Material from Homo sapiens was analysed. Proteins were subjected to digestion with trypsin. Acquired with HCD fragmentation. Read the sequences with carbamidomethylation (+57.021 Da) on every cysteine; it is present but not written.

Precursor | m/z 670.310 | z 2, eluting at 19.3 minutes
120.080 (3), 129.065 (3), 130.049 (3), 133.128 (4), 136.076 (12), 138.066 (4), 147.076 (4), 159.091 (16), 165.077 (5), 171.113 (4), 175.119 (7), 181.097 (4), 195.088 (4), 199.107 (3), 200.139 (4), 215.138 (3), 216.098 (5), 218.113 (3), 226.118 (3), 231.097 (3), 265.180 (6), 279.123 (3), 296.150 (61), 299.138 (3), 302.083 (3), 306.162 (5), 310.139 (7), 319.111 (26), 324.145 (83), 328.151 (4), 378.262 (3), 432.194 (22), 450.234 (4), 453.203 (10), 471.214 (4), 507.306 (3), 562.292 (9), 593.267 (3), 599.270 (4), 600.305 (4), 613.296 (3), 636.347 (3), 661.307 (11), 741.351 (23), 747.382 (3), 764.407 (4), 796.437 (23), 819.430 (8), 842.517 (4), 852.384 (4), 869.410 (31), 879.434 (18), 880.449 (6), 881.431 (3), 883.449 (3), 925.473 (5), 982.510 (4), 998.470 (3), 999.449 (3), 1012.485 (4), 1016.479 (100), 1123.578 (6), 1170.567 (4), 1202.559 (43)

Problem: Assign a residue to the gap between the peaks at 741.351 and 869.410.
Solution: The gap comes to 128.059. The residue that fits is glutamine (Q), residue mass 128.059.

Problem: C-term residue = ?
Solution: Arginine, written R.

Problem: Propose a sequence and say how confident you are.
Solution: HWFQAGYSTSR
Match confidence: high, 99%

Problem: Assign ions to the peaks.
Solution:
  120.080 imm F
  129.065 int AG
  136.076 imm Y
  159.091 imm W
  175.119 y1
  296.150 a2
  324.145 b2
  450.234 y4
  453.203 b3-H2O
  471.214 b3
  593.267 y10-NH3^2+
  599.270 b4
  613.296 y5
  661.307 p-H2O^2+
  741.351 y7
  852.384 y8-NH3
  869.410 y8
  998.470 y9-H2O
  999.449 y9-NH3
  1016.479 y9
  1202.559 y10